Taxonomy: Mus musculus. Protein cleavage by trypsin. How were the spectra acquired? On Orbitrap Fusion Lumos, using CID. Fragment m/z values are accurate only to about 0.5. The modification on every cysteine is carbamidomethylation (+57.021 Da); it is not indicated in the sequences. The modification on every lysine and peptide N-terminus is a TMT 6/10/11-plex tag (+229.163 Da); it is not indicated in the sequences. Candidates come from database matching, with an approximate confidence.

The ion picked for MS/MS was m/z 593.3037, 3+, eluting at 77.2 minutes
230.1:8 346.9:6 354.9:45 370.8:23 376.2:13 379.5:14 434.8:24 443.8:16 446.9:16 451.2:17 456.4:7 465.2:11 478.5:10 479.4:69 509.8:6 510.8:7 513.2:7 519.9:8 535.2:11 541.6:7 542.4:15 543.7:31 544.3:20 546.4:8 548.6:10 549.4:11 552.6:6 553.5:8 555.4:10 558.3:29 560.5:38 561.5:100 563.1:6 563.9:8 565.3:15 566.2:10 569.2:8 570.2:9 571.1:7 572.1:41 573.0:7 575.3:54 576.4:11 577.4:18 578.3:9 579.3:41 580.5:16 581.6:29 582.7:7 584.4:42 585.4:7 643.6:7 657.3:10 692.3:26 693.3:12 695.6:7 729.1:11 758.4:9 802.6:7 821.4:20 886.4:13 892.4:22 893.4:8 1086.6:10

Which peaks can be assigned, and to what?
{"451.2": "y3", "579.3": "y4", "692.3": "y5", "346.9": "y5^2+", "821.4": "y6", "892.4": "y7", "446.9": "y7^2+", "510.8": "y8^2+", "561.5": "y9^2+", "542.4": "b3", "657.3": "b4", "758.4": "b5", "886.4": "b6", "443.8": "b6^2+", "479.4": "b7^2+", "1086.6": "b8", "543.7": "b8^2+", "729.1": "b11^2+", "802.6": "b12^2+", "434.8": "b6-18^2+", "580.5": "y4 iso1", "693.3": "y5 iso1", "893.4": "y7 iso1"}

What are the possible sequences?
* ALQDTQAEIQEM(+15.99)R (99%)

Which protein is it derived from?
Syncoilin (Sync, Q9EPM5), residues 349 to 361.

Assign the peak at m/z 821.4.
The peak at m/z 821.4 is the ion y6, which here means the last 6 residues (EIQEMR), charge 1+.

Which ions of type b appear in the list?
b3, b4, b5, b6, b7, b8, b11 and b12.